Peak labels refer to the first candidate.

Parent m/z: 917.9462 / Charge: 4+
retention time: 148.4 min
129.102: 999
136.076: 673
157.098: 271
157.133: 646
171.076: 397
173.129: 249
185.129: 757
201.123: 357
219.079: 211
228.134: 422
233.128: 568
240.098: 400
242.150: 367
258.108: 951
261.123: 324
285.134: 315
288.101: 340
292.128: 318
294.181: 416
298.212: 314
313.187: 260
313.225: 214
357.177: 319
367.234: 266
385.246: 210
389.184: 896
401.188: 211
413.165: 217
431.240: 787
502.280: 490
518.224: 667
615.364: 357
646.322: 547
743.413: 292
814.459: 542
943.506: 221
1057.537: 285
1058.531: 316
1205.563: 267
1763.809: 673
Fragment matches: 129.10: y1-H2O | 136.08: immonium Y | 171.08: b2-H2O | 228.13: internal AGV | 242.15: internal IAG | 258.11: b3-H2O | 294.18: y2 | 298.21: internal ILA | 313.19: internal AQL | 357.18: internal AGVE | 385.25: internal SILA | 389.18: internal PYQ | 413.17: internal PGEE | 431.24: y3 | 502.28: y4 | 518.22: internal EPYQ | 615.36: y5 | 646.32: internal PYQEK | 743.41: y6 | 814.46: y7 | 943.51: y8 | 1057.54: y9 | 1763.81: y15
Peptide candidates:
1. TSSMSILAIAGVEPYQEKPGEEYMNEAQLAHFK (0.90)
PTMs: none
Molecular formula: C162H250N40O53S2
Error: +0.5 ppm
Share of listed intensity explained: 65%
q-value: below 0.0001
Protein match: RNA polymerase-binding transcription factor DksA (dksA, B4EUD7)
Residues: 9-41
Order not fixed by the main ion series: T1-K18, P19-M24, F32-K33

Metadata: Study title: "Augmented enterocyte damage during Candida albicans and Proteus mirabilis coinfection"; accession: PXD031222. The study covers Candida albicans and Proteus mirabilis HI4320. The sample: strain: HI4320; medium: KBM cell culture medium; treatment: none (unconditioned medium); time: 5 h. Digest: trypsin. Data acquired on Q Exactive HF.